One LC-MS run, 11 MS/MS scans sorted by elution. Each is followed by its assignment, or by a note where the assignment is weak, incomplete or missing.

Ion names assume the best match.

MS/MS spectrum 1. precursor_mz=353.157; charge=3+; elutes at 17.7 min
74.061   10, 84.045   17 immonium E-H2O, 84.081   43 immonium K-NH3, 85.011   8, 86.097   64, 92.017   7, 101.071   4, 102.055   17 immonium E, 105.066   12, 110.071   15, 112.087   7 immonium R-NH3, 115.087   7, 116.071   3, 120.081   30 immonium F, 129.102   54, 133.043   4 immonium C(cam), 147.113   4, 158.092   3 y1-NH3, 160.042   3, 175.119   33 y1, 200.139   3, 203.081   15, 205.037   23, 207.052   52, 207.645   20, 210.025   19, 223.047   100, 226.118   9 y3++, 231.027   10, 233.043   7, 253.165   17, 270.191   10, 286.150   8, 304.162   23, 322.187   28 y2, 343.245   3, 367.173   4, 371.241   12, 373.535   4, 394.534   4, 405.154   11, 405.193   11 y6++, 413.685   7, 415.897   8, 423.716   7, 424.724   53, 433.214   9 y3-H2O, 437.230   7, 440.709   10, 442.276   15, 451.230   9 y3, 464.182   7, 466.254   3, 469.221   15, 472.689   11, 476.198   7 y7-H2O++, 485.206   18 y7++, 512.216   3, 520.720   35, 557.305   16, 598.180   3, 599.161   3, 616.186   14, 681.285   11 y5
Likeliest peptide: SC[Carbamidomethyl]KDDEFR selected as M+1 - 90%

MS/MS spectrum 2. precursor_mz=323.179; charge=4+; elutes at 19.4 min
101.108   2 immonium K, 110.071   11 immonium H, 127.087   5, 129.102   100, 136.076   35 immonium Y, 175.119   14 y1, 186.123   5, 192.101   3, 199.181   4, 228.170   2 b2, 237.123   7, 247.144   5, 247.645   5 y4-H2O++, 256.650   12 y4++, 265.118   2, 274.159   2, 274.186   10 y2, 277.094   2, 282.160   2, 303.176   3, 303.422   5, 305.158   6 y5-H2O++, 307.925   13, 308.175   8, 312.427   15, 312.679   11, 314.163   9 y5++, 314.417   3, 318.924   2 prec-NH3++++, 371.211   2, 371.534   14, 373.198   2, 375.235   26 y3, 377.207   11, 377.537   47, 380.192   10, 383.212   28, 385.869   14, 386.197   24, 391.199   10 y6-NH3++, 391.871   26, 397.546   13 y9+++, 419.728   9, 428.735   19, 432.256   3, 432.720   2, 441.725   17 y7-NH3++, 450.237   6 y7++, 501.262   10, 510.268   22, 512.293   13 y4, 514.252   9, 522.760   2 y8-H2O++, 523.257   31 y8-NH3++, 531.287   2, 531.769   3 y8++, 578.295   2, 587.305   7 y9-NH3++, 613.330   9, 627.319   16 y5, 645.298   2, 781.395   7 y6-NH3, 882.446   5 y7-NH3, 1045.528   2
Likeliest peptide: VKYTK[Carbamyl]DHTVR - 75%; VK[Carbamyl]YTKDHTVR - 5%; [Carbamyl]-VKYTKDHTVR - 5%
The site of the modification is ambiguous.

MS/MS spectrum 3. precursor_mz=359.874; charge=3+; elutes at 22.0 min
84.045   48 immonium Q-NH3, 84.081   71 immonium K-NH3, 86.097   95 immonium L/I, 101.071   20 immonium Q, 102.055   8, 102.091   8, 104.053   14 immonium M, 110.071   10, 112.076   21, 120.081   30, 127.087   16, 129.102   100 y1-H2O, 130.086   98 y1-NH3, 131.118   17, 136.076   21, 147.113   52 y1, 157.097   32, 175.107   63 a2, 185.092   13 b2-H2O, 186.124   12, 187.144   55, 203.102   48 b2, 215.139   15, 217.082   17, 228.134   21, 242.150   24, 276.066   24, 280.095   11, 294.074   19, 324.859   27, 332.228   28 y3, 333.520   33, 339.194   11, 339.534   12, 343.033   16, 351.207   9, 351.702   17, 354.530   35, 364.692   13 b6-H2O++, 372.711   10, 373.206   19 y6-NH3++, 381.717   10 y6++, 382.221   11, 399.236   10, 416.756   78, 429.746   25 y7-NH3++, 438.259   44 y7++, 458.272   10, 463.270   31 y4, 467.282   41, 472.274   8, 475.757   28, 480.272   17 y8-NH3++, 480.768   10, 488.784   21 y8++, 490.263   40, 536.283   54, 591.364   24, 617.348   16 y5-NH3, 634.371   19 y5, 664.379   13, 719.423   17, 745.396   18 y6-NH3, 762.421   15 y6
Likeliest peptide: TTLQK[Carbamyl]MGKK - 85%

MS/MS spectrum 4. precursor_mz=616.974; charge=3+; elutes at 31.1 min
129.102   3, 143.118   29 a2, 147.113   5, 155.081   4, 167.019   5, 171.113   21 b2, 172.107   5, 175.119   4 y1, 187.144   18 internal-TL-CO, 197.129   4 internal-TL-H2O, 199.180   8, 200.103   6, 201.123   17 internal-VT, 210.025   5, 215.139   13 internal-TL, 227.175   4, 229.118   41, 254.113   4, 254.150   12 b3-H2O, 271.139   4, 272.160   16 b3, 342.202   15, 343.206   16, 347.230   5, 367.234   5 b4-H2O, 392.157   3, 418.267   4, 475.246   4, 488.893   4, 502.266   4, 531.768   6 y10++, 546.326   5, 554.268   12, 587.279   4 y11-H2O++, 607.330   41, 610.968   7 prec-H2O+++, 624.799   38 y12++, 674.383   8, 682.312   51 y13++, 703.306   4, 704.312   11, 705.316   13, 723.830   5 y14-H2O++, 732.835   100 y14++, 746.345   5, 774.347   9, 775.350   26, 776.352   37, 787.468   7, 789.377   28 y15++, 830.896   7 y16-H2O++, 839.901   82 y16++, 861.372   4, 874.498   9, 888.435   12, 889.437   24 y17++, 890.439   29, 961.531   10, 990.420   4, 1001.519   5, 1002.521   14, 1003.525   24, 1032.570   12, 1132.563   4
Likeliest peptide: AVTLTN[Deamidated]GESSRESGGNLR - 90%

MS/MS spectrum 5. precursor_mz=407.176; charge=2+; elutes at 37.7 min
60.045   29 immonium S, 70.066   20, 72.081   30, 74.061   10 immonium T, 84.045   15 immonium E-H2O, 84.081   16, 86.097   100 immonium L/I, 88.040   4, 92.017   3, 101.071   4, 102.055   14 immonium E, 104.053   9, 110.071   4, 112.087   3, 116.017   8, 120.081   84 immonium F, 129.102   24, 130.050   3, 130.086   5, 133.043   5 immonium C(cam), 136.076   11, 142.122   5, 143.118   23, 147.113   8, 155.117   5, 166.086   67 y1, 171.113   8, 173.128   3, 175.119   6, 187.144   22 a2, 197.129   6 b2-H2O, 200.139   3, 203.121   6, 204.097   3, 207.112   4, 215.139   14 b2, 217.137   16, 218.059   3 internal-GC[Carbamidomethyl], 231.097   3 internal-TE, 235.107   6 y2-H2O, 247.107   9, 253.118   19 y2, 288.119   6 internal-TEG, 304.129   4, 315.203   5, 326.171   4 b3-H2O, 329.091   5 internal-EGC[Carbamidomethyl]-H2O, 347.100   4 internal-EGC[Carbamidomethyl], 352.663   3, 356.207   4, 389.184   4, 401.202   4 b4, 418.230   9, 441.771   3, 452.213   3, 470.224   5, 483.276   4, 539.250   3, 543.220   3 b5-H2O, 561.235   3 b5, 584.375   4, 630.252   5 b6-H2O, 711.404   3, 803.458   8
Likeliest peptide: LTEGC[Carbamidomethyl]SF - 90%

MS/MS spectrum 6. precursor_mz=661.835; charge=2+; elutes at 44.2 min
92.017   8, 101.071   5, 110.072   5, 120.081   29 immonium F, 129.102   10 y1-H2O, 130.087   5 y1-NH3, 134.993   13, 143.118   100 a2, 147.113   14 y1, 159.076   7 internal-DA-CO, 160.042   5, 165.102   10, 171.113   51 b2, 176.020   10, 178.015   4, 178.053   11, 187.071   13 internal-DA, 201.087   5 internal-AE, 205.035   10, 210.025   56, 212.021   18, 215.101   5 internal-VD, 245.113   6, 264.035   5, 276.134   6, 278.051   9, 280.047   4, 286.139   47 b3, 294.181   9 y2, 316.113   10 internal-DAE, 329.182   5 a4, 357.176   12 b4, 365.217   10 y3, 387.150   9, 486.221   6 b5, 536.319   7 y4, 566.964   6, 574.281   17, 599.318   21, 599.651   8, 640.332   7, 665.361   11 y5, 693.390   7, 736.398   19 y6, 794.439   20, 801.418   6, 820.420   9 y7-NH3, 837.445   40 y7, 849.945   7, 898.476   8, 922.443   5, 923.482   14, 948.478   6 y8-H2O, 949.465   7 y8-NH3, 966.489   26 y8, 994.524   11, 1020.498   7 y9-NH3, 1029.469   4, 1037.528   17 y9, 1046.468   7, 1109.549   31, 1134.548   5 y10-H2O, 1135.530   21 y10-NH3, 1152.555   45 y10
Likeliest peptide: AVDAETAEK[Carbamyl]AFK - 90%

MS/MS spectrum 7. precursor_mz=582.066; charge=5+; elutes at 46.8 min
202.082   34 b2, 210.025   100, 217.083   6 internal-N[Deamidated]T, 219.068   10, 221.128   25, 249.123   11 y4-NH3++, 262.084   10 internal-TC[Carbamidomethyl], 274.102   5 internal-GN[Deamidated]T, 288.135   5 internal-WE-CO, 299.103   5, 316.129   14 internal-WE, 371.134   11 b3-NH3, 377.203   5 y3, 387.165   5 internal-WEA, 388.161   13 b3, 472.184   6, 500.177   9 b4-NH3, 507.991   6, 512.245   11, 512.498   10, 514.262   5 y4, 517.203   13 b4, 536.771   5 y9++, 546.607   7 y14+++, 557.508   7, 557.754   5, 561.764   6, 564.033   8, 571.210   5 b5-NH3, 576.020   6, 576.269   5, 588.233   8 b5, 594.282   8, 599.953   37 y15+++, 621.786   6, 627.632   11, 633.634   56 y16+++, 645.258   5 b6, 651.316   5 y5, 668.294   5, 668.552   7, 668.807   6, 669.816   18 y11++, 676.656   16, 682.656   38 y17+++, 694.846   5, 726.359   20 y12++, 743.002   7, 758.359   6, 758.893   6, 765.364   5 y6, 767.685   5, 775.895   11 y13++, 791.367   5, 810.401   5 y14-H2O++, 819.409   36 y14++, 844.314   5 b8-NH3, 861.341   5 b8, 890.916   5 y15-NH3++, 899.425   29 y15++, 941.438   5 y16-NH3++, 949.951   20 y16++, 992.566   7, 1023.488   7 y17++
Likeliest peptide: SNWEAGN[Deamidated]TFTC[Carbamidomethyl]SVLHEGLHNHHTEK - 75%; SNWEAGNTFTC[Carbamidomethyl]SVLHEGLHNHHTEK selected as M+1 - 15%
The 1 Da shift has two readings: isotope or deamidation.

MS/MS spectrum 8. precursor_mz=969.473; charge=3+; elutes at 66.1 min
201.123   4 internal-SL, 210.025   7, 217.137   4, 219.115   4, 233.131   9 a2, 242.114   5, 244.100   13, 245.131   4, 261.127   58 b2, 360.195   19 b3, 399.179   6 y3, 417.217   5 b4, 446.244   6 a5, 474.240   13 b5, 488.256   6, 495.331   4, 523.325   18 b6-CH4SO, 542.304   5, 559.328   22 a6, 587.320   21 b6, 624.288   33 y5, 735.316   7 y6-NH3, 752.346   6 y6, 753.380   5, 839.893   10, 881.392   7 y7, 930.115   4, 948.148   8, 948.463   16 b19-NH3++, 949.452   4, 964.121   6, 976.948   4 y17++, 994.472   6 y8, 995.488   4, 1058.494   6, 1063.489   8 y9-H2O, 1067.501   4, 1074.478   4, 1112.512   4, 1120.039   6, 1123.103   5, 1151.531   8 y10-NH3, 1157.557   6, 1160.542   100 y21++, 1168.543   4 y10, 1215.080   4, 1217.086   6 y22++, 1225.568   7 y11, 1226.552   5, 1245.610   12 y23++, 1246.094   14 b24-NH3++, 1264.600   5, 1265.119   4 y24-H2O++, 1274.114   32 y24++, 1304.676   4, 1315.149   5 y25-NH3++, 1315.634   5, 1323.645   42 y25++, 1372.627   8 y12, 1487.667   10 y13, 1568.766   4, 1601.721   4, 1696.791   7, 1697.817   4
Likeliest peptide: LM[Oxidation]VGGLPGNVSQHLDFGSSLEQPQGHW - 99%

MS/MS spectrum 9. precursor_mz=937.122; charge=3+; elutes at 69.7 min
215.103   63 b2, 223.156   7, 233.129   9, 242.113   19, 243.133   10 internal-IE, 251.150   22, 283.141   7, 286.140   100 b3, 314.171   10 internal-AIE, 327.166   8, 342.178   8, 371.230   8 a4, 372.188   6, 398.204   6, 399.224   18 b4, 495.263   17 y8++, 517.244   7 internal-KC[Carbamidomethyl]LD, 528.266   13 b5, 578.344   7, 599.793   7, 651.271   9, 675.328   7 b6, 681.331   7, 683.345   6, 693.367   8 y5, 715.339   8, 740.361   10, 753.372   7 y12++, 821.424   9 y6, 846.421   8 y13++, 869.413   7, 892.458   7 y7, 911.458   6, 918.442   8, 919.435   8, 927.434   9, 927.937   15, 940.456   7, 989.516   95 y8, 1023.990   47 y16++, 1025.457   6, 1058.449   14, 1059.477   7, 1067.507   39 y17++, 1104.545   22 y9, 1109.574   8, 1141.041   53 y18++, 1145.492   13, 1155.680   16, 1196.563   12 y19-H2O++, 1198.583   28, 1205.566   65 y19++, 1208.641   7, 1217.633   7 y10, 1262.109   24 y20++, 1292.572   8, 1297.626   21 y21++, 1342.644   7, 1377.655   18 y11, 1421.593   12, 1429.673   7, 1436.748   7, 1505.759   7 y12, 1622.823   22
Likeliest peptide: DVAIEFSPEEWKC[Carbamidomethyl]LDPAQQNLYR selected as M+1 - 90%

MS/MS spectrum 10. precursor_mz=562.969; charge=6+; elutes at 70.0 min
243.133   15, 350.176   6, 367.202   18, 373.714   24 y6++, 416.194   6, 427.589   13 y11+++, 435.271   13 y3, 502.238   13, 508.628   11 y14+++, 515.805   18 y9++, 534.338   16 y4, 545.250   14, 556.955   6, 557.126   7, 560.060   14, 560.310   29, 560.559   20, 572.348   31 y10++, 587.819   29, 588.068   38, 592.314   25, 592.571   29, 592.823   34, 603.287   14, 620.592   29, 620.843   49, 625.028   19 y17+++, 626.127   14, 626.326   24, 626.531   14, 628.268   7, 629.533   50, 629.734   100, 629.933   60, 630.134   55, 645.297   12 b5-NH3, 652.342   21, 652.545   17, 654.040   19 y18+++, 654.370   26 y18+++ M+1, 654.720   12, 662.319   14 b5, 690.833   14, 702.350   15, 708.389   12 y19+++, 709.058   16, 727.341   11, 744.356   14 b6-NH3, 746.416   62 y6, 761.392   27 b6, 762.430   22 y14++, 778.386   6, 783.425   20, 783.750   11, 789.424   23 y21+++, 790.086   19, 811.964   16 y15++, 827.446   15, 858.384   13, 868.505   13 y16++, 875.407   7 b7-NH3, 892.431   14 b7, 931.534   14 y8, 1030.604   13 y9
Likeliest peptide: NLYRDVMLENYSHLVSVGHLVGKPDVIFR selected as M+2 - 90%; NLYRDVMLEN[Deamidated]YSHLVSVGHLVGKPDVIFR selected as M+1 - 5%
The 1 Da shift has two readings: isotope or deamidation.

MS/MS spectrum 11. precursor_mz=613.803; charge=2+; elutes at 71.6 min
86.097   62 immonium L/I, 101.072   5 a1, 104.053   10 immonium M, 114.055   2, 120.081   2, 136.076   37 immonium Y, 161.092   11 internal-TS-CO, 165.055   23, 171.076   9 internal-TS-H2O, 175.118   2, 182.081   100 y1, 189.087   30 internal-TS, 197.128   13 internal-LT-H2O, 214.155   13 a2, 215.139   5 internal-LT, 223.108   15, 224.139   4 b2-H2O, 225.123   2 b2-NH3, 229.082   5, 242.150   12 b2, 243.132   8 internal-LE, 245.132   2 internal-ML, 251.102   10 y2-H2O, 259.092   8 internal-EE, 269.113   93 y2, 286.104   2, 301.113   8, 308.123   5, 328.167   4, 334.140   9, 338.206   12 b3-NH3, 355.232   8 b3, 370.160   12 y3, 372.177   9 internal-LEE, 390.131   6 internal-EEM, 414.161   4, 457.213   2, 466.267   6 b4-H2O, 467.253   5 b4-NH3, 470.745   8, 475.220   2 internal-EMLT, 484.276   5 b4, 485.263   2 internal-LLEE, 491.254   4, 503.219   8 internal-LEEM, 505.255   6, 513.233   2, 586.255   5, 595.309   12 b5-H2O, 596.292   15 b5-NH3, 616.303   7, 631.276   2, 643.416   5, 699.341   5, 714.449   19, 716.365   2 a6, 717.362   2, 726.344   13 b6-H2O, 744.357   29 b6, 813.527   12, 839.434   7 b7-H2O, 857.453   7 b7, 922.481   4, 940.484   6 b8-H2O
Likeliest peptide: QLLEEMLTSY - 99%

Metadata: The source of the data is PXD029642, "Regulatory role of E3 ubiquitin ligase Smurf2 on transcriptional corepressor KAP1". The sample derives from Homo sapiens. HEK293T cells co-transfected (PEI); NP-40 lysis; anti-FLAG (or anti-MYC) immunoprecipitation; urea elution; LC-MS/MS on Q Exactive; Proteome Discoverer searches including GlyGly (ubiquitin remnant) and phospho modifications. Conditions of this sample: strain: HEK293T; material: cells; genotype: FLAG-KAP1 overexpression. Protein digestion was performed with trypsin. Data were collected with HCD fragmentation on Q Exactive.